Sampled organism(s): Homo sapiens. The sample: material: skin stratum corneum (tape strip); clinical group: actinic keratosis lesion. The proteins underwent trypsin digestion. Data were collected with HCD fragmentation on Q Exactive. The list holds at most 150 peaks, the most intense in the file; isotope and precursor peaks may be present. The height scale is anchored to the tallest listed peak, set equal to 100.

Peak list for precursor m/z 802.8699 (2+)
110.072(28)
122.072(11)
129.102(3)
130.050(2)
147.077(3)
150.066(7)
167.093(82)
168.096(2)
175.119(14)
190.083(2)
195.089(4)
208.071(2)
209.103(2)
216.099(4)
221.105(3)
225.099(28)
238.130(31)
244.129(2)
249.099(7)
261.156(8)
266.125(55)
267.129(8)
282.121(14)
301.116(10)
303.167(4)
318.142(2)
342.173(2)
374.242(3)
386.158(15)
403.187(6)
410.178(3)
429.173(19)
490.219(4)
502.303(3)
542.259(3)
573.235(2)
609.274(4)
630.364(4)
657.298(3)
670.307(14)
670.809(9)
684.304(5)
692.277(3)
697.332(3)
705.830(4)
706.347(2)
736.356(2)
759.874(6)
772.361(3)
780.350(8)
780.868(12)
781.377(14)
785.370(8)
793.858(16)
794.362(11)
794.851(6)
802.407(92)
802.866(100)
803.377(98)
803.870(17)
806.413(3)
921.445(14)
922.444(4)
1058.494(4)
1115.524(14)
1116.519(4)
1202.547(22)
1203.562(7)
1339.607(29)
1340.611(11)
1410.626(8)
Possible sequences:
1. [+57.0215]-HAHSGHGQSTQTGSR - possible, 60%
2. H[+57.0215]AHSGHGQSTQTGSR - unlikely, 30%
The fragments leave the site open.
Taxon: Homo sapiens
Measured neutral mass: 1603.725 Da
Interpreted peaks (first sequence): 802.866 = precursor++, 167.093 = a1, 266.125 = b2, 238.130 = a2, 1339.607 = y13, 225.099 = internal-HS, 110.072 = imm(H), 1202.547 = y12, 793.858 = precursor-H2O++, 921.445 = y9, 670.307 = y13++, 1115.524 = y11, 175.119 = y1, 282.121 = internal-HSG, 1340.611 = y13 isotope, 794.362 = precursor-H2O++ isotope, 670.809 = y13++ isotope, 1410.626 = y14, 267.129 = b2 isotope, 403.187 = b3, 684.304 = b6, 490.219 = b4, 195.089 = b1, 1058.494 = y10, 705.830 = y14++, 1116.519 = y11 isotope, 216.099 = internal-QS, 922.444 = y9 isotope, 410.178 = internal-HGQS, 209.103 = internal-AH, 736.356 = y7, 168.096 = a1 isotope